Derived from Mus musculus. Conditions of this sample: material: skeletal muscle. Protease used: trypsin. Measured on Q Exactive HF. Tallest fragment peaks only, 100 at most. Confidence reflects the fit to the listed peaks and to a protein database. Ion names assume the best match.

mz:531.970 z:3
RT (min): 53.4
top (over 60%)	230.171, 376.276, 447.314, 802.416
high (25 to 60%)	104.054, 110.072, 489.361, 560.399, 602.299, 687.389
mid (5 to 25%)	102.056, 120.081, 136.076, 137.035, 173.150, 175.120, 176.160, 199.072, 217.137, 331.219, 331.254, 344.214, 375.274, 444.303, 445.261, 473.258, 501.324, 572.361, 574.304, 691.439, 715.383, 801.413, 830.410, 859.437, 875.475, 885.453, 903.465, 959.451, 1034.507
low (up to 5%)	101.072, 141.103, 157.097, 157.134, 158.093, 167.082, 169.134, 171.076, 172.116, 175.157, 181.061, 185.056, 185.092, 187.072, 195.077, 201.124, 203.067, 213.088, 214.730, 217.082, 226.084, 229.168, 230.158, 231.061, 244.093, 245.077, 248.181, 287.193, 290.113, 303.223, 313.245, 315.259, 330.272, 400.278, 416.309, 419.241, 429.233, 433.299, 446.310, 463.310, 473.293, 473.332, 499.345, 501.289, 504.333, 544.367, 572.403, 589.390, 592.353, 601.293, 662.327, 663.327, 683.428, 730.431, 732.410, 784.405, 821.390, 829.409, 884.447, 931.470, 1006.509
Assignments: 104.054 -> imm(M), 187.072 -> internal-AD, 199.072 -> internal-DT-18, 203.067 -> internal-DD-28, 217.082 -> internal-DT, 230.171 -> intact tag, 231.061 -> internal-DD, 244.093 -> internal-GAD, 303.223 -> a1, 331.219 -> b1, 376.276 -> y1, 416.309 -> a2, 444.303 -> b2, 447.314 -> y2, 473.332 -> a3, 501.324 -> b3, 544.367 -> a4, 560.399 -> y3, 572.361 -> b4, 687.389 -> b5, 691.439 -> y4, 784.405 -> b6-18, 802.416 -> b6, 875.475 -> a7, 885.453 -> b7-18, 903.465 -> b7, 1006.509 -> a8, 1034.507 -> b8
Peptide call: [+229.1629]-TLGADDTMLAK[+229.1629] [0.99]
Explained intensity: 63%
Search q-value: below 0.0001
Source protein: Phosphorylase b kinase regulatory subunit alpha, skeletal muscle isoform (Phka1, P18826)
Residues: 1186-1196
Taxon: Mus musculus
Measured neutral mass: 1592.888 Da
Order taken from the database: none